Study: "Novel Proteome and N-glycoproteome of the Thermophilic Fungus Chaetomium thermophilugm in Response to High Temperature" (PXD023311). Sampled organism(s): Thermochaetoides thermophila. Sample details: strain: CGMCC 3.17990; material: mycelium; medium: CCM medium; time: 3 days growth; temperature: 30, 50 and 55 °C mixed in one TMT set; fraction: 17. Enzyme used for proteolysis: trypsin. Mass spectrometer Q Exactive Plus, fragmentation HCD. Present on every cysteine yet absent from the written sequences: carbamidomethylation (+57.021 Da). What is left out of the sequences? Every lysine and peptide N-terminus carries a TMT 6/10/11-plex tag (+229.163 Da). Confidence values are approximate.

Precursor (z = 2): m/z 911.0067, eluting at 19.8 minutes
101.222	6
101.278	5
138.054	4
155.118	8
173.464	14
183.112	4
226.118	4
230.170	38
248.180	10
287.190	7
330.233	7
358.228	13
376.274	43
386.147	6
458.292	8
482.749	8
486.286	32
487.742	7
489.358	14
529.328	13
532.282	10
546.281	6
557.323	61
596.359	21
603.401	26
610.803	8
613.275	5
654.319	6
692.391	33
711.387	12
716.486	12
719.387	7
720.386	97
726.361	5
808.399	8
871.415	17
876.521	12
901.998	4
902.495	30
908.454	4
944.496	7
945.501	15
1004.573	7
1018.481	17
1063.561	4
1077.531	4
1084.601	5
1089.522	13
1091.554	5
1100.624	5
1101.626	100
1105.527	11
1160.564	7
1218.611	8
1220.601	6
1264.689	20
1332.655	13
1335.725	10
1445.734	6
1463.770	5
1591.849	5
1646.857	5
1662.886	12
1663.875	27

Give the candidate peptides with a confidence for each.
GAQAYPQCINIK
Estimated probability: 0.99
Runners-up: nothing close

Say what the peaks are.
y1	376.27
y2	489.36
y3	603.40
y4	716.49
y5	876.52
y6	1004.57
y7	1101.63
y8	1264.69
y9	1335.73
b1	287.19
b2	358.23
b3	486.29
b4	557.32
b5	720.39
b7	945.50
b8	1105.53
b9	1218.61
b10	1332.66
b11	1445.73
y7-NH3	1084.60
a2	330.23
a3	458.29
a4	529.33
a5	692.39
a8	1077.53
p-H2O++	902.00
p-NH3++	902.50
internal PQ	226.12
internal PQC	386.15
internal PQCIN	613.28
internal PQCINI	726.36
whole tag	230.17

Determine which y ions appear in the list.
y1, y2, y3, y4, y5, y6, y7, y8 and y9.